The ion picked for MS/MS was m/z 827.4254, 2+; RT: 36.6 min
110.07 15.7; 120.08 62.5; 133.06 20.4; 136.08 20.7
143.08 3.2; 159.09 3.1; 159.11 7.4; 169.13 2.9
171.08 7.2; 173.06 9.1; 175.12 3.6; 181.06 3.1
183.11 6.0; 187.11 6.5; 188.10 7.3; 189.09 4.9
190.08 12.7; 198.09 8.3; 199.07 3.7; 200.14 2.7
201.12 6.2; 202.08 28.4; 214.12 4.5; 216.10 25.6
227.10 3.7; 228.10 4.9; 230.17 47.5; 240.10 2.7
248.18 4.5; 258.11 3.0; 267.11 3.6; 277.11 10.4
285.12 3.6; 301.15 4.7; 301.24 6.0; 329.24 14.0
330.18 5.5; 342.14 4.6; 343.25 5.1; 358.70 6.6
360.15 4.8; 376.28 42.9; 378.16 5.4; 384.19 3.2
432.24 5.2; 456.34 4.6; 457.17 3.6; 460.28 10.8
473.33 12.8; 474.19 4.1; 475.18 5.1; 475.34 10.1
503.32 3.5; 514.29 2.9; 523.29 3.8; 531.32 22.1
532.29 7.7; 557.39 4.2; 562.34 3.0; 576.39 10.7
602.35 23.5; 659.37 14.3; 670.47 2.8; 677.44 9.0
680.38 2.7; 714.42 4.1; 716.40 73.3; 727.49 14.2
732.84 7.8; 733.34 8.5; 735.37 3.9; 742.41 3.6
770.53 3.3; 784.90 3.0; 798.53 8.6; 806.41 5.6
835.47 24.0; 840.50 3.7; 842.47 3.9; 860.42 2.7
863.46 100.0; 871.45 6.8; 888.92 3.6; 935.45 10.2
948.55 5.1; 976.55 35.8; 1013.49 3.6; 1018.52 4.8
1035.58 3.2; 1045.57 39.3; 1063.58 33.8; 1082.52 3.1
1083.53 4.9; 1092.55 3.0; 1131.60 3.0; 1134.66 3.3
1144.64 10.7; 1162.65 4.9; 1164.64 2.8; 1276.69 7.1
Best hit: [TMT6plex]-VMAAGGFISVNTSGN
Confidence in the match: confident
PTMs: a TMT 6/10/11-plex tag on the N-terminus | Molecular formula: C68[13C]4H117N18[15N]O23S | Theoretical neutral mass: 1652.8395 Da | Backbone bonds with an ion: 14 of 14 | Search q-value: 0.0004 | Residues whose order the peaks leave open: none
Explained peaks:
- 863.46: b7
- 716.40: b6
- 120.08: immonium F
- 230.17: intact tag
- 1045.57: b9-H2O
- 976.55: b8
- 1063.58: b9
- 216.10: NT internal
- 835.47: a7
- 602.35: b4
- 531.32: b3
- 133.06: y1
- 659.37: b5
- 329.24: b1
- 190.08: y2
- 460.28: b2
- 1144.64: b10-H2O
- 277.11: y3
- 173.06: y2-NH3
- 198.09: NT-H2O internal
- 159.11: SV-CO internal
- 188.10: NT-CO internal
- 171.08: TS-H2O internal
- 1276.69: b11
- 187.11: SV internal
- 201.12: IS internal
- 301.24: a1
- 183.11: IS-H2O internal
- 378.16: y4
- 475.18: y5-NH3
- 948.55: a8
- 189.09: TS internal
- 1162.65: b10
- 360.15: y4-H2O
- 301.15: SVN internal
- 214.12: VN internal
- 474.19: y5-H2O
- 503.32: a3
- 1134.66: a10
- 143.08: AA internal
- 1035.58: a9

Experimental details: The analysed material came from Chryseobacterium sp. P567. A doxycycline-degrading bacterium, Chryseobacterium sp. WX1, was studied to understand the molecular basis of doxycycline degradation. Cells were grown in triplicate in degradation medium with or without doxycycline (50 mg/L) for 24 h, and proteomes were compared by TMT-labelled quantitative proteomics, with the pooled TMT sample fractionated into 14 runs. Proteins were digested with trypsin. Spectra were acquired by HCD fragmentation; the instrument was Orbitrap Exploris 480.